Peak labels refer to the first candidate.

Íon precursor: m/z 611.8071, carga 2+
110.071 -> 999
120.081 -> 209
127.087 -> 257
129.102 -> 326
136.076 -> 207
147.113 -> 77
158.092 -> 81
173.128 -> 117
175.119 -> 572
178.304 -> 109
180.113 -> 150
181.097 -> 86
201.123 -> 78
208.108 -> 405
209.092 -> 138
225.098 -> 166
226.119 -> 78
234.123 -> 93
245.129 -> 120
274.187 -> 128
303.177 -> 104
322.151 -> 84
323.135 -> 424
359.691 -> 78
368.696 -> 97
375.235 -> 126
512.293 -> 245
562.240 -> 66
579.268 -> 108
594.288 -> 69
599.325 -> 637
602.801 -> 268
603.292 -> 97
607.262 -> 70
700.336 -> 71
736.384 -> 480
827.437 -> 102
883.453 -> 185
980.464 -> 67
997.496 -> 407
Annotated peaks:
  175.119 y1 +R
  274.187 y2 +V
  375.235 y3 +T
  512.293 y4 +H
  599.325 y5 +S
  736.384 y6 +H
  368.696 y6^2
  883.453 y7 +F
  997.496 y8 +N
  226.119 b2 +QP
  158.092 y1-NH3
  359.691 y6-H2O^2
  980.464 y8-NH3
  208.108 b2-H2O
  209.092 b2-NH3
  322.151 b3-H2O
  323.135 b3-NH3
  607.262 b5-NH3
  602.801 prec-H2O^2
  603.292 prec-NH3^2
  173.128 internal TV-CO
  201.123 internal TV
  225.098 internal HS
  110.071 imm. H
  120.081 imm. F
Suggested sequence: QPNFHSHTVR
Probability: 99%
Molecular formula: C53H79N19O15
Mass error: -0.5 ppm
Bond coverage: 8 of 9
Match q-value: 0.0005
Neutral mass: 1221.600 Da
Termini: one end was not made by the enzyme
Order taken from the database: Q1-P2

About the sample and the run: The sample material stems from Scylla paramamosain. The digestion used trypsin. The measurements used Orbitrap Fusion Lumos as the mass spectrometer and HCD for fragmentation.